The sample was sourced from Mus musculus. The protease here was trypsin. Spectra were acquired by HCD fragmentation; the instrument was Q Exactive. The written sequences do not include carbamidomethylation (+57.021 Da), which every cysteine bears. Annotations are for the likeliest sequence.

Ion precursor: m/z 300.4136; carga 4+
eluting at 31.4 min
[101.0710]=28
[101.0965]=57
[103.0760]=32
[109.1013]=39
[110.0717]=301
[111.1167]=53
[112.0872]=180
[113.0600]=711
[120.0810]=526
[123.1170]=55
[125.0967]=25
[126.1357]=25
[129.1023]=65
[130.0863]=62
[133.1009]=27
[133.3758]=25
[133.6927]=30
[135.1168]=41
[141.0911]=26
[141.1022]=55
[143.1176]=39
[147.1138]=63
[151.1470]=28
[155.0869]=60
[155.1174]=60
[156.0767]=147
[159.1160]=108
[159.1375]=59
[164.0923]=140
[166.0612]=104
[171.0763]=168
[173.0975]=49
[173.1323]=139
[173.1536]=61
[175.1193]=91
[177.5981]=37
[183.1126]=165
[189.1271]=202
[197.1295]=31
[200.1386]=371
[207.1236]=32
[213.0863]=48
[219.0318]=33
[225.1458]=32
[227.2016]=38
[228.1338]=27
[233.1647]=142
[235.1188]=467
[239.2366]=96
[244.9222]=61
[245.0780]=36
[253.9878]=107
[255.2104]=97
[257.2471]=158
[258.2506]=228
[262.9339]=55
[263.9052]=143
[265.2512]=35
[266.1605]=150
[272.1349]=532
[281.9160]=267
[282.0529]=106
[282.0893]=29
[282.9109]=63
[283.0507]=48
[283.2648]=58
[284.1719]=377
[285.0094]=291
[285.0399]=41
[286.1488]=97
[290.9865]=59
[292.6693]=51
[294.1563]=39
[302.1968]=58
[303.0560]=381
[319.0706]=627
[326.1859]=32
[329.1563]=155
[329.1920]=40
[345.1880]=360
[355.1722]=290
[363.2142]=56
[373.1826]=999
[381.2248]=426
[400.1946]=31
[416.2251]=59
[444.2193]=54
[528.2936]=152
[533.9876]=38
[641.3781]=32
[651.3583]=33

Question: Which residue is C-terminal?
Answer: Lysine (K).

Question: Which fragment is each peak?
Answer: 147.1138 y1, 284.1719 y2, 381.2248 y3, 528.2936 y4, 641.3781 y5, 272.1349 b2, 373.1826 b3, 444.2193 b4, 129.1023 y1-H2O, 130.0863 y1-NH3, 266.1605 y2-H2O, 363.2142 y3-H2O, 355.1722 b3-H2O, 345.1880 a3, 416.2251 a4, 110.0717 immonium H, 112.0872 immonium R-NH3, 120.0810 immonium F

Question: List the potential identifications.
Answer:
1. RDTANLFPHK (99%)

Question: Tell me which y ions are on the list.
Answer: y1, y2, y3, y4 and y5.